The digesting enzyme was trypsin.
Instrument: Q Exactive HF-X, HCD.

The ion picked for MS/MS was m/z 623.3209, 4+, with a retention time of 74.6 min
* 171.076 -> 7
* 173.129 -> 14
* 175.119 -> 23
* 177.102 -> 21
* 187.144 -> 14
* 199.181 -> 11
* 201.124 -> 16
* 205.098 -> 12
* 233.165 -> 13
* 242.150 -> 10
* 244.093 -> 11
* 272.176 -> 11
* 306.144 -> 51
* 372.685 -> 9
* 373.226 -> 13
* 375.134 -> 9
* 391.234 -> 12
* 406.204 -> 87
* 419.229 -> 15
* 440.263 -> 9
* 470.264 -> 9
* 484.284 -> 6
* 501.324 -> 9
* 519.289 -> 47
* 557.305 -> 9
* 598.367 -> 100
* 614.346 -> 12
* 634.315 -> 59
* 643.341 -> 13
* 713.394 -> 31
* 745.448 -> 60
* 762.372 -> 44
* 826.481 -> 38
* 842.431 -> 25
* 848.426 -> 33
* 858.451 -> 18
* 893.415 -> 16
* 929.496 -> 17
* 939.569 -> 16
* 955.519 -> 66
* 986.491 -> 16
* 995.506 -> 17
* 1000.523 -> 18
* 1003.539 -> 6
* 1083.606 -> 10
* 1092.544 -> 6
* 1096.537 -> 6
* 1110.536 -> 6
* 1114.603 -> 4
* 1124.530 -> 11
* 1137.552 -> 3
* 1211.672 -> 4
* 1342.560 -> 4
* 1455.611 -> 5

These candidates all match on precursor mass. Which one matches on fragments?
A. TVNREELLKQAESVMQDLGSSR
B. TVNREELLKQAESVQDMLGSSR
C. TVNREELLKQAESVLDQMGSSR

Answer A: TVNREELLKQAESVMQDLGSSR. b and y ions matched in the spectrum: 12 for A, 10 for B and 8 for C.

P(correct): 0.98
Fragment annotation: [(173.129, "a2"), (175.119, "y1"), (201.124, "b2"), (372.685, "y7-H2O^2"), (375.134, "internal MQD"), (406.204, "y4"), (519.289, "y5"), (634.315, "y6"), (762.372, "y7"), (842.431, "b7"), (893.415, "y8"), (955.519, "b8"), (986.491, "b17^2"), (1083.606, "b9"), (1211.672, "b10")]